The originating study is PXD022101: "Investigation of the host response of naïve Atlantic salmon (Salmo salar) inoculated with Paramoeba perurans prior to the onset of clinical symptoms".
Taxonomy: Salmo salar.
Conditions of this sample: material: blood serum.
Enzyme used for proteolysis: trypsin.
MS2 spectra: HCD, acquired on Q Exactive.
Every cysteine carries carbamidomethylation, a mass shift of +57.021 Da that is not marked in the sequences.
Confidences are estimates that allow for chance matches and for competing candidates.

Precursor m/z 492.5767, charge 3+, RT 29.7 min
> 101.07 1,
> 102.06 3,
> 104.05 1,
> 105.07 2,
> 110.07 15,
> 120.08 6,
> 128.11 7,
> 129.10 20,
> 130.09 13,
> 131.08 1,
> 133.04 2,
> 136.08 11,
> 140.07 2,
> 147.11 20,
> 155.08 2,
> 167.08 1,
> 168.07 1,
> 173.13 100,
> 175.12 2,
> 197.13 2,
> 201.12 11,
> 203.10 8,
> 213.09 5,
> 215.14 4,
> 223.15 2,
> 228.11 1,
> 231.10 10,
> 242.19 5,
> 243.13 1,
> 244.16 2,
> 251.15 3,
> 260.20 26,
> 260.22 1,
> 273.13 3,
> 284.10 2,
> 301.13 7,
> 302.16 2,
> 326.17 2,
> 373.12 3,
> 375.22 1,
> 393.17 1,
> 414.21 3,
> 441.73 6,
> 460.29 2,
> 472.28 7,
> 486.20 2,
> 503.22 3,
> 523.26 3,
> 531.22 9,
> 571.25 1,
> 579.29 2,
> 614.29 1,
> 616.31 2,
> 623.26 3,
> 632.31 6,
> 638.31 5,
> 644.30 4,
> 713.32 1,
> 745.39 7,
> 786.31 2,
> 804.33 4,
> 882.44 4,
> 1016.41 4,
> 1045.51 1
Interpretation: SLTEYHICPDLK (50%); else SITEYHICPDLK (50%)
Precursor neutral mass: 1474.708 Da
Peaks accounted for for the leading candidate:
- immonium E, 102.06
- immonium H, 110.07
- y1-H2O, 129.10
- y1-NH3, 130.09
- immonium C(cam), 133.04
- immonium Y, 136.08
- y1, 147.11
- a2, 173.13
- internal-LT-H2O, 197.13
- b2, 201.12
- internal-TE-CO, 203.10
- internal-PD, 213.09
- internal-LT, 215.14
- internal-HI-CO, 223.15
- internal-TE, 231.10
- y2-H2O, 242.19
- internal-HI, 251.15
- y2, 260.20
- internal-YH-CO, 273.13
- internal-YH, 301.13
- internal-PDL, 326.17
- internal-CPD, 373.12
- y3, 375.22
- internal-YHI, 414.21
- y7 2+, 441.73
- y4, 472.28
- internal-ICPD, 486.20
- y8 2+, 523.26
- internal-TEYH, 531.22
- y5-H2O, 614.29
- y5, 632.31
- y10 2+, 638.31
- b6-H2O, 713.32
- y6, 745.39
- y7, 882.44
- y8, 1045.51